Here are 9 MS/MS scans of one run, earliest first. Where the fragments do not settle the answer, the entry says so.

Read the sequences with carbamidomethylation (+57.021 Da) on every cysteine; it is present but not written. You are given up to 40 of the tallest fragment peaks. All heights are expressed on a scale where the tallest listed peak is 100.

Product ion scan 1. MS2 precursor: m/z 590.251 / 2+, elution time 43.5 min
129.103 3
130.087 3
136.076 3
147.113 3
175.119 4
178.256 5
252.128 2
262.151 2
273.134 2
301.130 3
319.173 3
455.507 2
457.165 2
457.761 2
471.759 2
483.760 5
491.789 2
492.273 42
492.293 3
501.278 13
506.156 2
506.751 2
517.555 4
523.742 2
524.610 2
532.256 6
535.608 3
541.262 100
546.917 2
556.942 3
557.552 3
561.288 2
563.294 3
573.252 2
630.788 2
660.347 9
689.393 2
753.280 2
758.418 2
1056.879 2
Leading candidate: S(ph)RS(ph)GSIIGSR - probable, 90%; else S(ph)RSGS(ph)IIGSR - unlikely, 10%
Calculated mass: 1178.4846 Da
Bond coverage: 5 of 9
Residues whose order the peaks leave open: R2-S3, G4-I7
Labelled peaks (best match):
* 175.119 = y(1)
* 262.151 = y(2)
* 319.173 = y(3)
* 457.761 = y(9)-H3PO4^2
* 506.751 = y(9)^2
* 541.262 = precursor-H3PO4^2
* 689.393 = y(7)
* 758.418 = y(8)-H3PO4

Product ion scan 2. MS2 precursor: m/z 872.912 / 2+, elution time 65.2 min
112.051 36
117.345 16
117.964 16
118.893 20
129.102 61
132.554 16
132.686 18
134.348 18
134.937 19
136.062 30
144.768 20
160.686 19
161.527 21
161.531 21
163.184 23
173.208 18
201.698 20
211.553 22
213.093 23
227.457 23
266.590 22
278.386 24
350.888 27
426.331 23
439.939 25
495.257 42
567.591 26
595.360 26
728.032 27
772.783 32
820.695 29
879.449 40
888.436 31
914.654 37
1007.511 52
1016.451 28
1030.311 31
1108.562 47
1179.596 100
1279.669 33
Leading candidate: TS(ph)PTVATQTGASVTSTR - possible, 60%; else T(ph)SPTVATQTGASVTSTR - unlikely, 20%; else TSPT(ph)VATQTGASVTSTR - unlikely, 10%
Labelled peaks (best match):
* 495.257 = y(10)-H2O^2
* 879.449 = y(9)
* 1007.511 = y(10)
* 1108.562 = y(11)
* 1179.596 = y(12)

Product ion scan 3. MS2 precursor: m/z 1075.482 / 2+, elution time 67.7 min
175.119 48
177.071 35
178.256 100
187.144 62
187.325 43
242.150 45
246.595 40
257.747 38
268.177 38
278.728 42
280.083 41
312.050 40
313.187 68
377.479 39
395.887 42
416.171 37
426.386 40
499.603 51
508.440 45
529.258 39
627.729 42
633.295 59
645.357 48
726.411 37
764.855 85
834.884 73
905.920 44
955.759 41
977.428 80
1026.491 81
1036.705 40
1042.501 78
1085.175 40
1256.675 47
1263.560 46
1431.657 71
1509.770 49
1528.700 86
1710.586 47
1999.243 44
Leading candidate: IQAAAS(ph)PPANATAASDTNAGDR - probable, 90%
Calculated mass: 2148.9437 Da
Bond coverage: 8 of 21
Residues whose order the peaks leave open: I1-Q2, A4-S6, P8-A9, N10-T12, A13-D16, T17-D21
Labelled peaks:
* 175.119 = y(1)
* 242.150 = b(2)
* 313.187 = b(3)
* 633.295 = y(6)
* 764.855 = y(16)^2
* 834.884 = y(18)-H3PO4^2
* 905.920 = y(20)-H3PO4^2
* 977.428 = y(10)
* 1026.491 = precursor-H3PO4^2
* 1263.560 = y(13)
* 1431.657 = y(15)
* 1528.700 = y(16)

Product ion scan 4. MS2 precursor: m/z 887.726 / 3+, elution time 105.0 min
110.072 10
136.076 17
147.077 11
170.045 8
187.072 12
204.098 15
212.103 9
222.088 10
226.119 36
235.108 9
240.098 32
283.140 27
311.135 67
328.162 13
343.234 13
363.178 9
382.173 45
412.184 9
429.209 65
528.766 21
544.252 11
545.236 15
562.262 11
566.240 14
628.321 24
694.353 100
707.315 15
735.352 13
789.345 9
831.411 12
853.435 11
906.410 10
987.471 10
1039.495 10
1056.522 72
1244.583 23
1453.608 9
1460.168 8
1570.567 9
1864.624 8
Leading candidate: QQAAYYAQTS(ph)PQGMPQHPPAPQGQ - likely, 80%; else QQAAYYAQT(ph)SPQGMPQHPPAPQGQ - unlikely, 10%
Labelled peaks (best match):
* 110.072 = Imm-H
* 136.076 = Imm-Y
* 147.077 = y(1)
* 187.072 = y(2)-NH3
* 204.098 = y(2)
* 226.119 = internal PQ
* 235.108 = internal AY
* 240.098 = b(2)-NH3
* 283.140 = internal PQG
* 311.135 = b(3)-NH3
* 328.162 = b(3)
* 363.178 = internal PQH
* 382.173 = b(4)-NH3
* 412.184 = y(4)-NH3
* 429.209 = y(4)
* 528.766 = y(10)^2
* 544.252 = b(5)-H2O
* 545.236 = b(5)-NH3
* 562.262 = b(5)
* 628.321 = internal PQHPPA
* 694.353 = y(7)
* 707.315 = b(6)-H2O
* 735.352 = y(14)^2
* 831.411 = y(8)
* 906.410 = b(8)-H2O
* 1039.495 = y(10)-NH3
* 1056.522 = y(10)
* 1244.583 = y(12)

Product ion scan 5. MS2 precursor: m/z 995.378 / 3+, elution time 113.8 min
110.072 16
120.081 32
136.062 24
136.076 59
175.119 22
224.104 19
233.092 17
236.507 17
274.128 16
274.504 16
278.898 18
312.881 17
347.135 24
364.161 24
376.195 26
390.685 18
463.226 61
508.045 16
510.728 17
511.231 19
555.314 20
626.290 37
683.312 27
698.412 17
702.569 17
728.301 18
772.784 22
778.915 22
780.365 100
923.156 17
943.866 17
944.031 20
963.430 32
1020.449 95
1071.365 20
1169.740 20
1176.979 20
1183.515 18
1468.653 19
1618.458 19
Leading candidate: GGGGYGGSGDGYNGFGNDGGYGGGS(ph)PGYSGGSR - probable, 90%
Calculated mass: 2983.1067 Da
Bond coverage: 6 of 32
Residues whose order the peaks leave open: G1-S25, G30-S32
Labelled peaks:
* 120.081 = Imm-F
* 136.076 = Imm-Y
* 175.119 = y(1)
* 376.195 = y(4)
* 390.685 = y(8)^2
* 463.226 = y(5)
* 510.728 = y(12)-H3PO4^2
* 511.231 = y(12)-H3PO4^2 M+1
* 626.290 = y(6)
* 683.312 = y(7)
* 780.365 = y(8)
* 963.430 = y(11)-H3PO4
* 1020.449 = y(12)-H3PO4
* 1183.515 = y(13)-H3PO4

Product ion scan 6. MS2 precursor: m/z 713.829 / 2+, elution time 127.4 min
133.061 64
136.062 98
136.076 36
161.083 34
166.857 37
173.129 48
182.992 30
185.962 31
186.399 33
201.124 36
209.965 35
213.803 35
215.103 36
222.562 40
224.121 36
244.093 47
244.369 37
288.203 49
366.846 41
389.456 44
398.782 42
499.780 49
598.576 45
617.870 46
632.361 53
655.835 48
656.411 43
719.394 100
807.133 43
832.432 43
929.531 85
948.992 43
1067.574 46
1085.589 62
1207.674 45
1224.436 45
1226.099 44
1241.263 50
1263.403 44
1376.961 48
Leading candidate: DQSS(ph)PLSAAETLK - probable, 85%
Calculated mass: 1425.6389 Da
Bond coverage: 4 of 12
Residues whose order the peaks leave open: D1-Q2, S3-S4, P5-L6, A8-K13
Labelled peaks:
* 244.093 = b(2)
* 499.780 = y(10)-H3PO4^2
* 632.361 = y(6)
* 719.394 = y(7)
* 929.531 = y(9)
* 1085.589 = y(11)-H3PO4

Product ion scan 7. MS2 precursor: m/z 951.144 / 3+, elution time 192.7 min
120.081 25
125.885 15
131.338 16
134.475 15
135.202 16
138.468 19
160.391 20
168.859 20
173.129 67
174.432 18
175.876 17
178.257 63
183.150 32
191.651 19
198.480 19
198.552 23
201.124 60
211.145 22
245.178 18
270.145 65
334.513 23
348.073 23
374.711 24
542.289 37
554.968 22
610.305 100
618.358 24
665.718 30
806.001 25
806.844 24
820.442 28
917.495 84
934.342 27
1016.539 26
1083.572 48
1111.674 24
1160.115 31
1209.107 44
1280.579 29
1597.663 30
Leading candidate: SLSFPILNPALSQSSQPS(ph)PPLPGSHGR - possible, 60%
Labelled peaks:
* 120.081 = Imm-F
* 173.129 = a(2)
* 183.150 = internal PI-CO
* 201.124 = b(2)
* 211.145 = internal PI
* 270.145 = b(3)-H2O
* 542.289 = y(11)-H3PO4^2
* 610.305 = y(6)
* 820.442 = y(8)
* 917.495 = y(9)
* 1083.572 = y(11)-H3PO4
* 1160.115 = y(23)-H3PO4^2
* 1209.107 = y(23)^2

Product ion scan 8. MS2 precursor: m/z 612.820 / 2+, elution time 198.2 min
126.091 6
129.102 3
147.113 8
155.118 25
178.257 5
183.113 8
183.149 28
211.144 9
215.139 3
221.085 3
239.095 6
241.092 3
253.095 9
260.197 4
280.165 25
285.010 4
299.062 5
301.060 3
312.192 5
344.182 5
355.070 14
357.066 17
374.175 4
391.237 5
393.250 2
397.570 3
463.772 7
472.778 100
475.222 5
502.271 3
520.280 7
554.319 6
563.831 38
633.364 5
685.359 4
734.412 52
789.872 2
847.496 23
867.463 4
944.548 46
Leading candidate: S(ph)LPITIEMLK - confident, 99%
Calculated mass: 1223.6237 Da
Bond coverage: 8 of 9
Residues whose order the peaks leave open: S1-L2
Labelled peaks:
* 129.102 = y(1)-H2O
* 147.113 = y(1)
* 183.113 = b(2)-H3PO4
* 183.149 = internal LP-CO
* 211.144 = internal LP
* 215.139 = internal IT
* 253.095 = a(2)
* 260.197 = y(2)
* 280.165 = b(3)-H3PO4
* 312.192 = internal PIT
* 344.182 = internal TIE
* 374.175 = internal IEM
* 391.237 = y(3)
* 393.250 = b(4)-H3PO4
* 463.772 = y(8)-H2O^2
* 472.778 = y(8)^2
* 475.222 = internal TIEM
* 502.271 = y(4)-H2O
* 520.280 = y(4)
* 554.319 = internal PITIE
* 563.831 = precursor-H3PO4^2
* 633.364 = y(5)
* 685.359 = internal PITIEM
* 734.412 = y(6)
* 847.496 = y(7)
* 867.463 = b(8)-H3PO4
* 944.548 = y(8)

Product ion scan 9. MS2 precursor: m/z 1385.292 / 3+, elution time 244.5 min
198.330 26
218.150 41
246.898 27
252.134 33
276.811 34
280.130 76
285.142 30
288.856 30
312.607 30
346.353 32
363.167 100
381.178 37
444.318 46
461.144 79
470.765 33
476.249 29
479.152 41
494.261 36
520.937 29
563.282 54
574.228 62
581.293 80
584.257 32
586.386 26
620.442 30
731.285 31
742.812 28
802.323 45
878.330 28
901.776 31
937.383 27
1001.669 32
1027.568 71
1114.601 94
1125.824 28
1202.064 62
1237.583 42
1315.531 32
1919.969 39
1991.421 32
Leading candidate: (ac)-AS(ph)PTLSPDSSSQEALSAPTCSPTSDSENLSPDELELLAK - probable, 90%
Calculated mass: 4152.8458 Da
Bond coverage: 7 of 38
Residues whose order the peaks leave open: A1-T4, L5-S16, P18-L29, P31-E35, A38-K39
Labelled peaks:
* 218.150 = y(2)
* 280.130 = b(3)-H3PO4
* 381.178 = b(4)-H3PO4
* 444.318 = y(4)
* 461.144 = b(4)-H2O
* 479.152 = b(4)
* 494.261 = b(5)-H3PO4
* 574.228 = b(5)-H2O
* 581.293 = b(6)-H3PO4
* 584.257 = internal PDELE
* 1027.568 = y(9)
* 1114.601 = y(10)
* 1202.064 = y(22)^2
* 1237.583 = y(23)^2

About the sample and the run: Biological source: Mus musculus. Experimental condition: material: cerebellar neural progenitor cells (primary culture); extract: phosphopeptides. The digesting enzyme was trypsin. Mass spectrometer used: LTQ Orbitrap Elite.